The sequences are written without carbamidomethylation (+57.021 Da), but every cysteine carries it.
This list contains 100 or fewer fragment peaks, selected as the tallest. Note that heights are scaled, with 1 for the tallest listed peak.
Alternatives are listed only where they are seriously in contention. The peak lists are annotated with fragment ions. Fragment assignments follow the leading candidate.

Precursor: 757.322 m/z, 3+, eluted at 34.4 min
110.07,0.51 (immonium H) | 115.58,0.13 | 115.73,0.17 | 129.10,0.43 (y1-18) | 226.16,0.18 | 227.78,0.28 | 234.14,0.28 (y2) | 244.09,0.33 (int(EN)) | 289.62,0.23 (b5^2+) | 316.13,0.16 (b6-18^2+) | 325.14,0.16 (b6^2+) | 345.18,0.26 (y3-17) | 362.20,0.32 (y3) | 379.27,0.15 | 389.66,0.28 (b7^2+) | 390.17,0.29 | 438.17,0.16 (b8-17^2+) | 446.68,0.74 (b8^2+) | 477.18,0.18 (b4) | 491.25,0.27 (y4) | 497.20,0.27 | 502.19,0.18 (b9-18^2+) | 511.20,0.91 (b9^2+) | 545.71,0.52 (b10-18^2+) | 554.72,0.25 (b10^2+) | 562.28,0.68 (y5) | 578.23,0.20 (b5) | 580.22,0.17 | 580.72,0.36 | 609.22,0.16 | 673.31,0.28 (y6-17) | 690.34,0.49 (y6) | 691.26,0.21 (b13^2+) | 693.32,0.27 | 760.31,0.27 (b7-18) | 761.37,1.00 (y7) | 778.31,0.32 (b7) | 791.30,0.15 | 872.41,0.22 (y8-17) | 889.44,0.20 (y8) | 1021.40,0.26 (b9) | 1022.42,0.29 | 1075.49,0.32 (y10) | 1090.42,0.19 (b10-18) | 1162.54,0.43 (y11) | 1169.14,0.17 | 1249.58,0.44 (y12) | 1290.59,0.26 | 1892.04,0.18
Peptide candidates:
  HSDHTAENESSGEQAQAEQSK (prob. 99%)
Elemental formula: C88H136N30O41; Theoretical neutral mass: 2268.9479 Da; Explained intensity: 77%; Cleavages seen: 15 of 20; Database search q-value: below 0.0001; Organism: Mus musculus; Measured neutral mass: 2268.944 Da

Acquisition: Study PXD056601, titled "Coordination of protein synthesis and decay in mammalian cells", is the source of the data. Source species: Mus musculus. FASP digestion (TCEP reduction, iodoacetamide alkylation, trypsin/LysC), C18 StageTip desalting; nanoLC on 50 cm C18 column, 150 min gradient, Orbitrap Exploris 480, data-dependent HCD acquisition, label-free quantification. The proteins had been digested by trypsin. How were the spectra acquired? On Orbitrap Exploris 480, using HCD.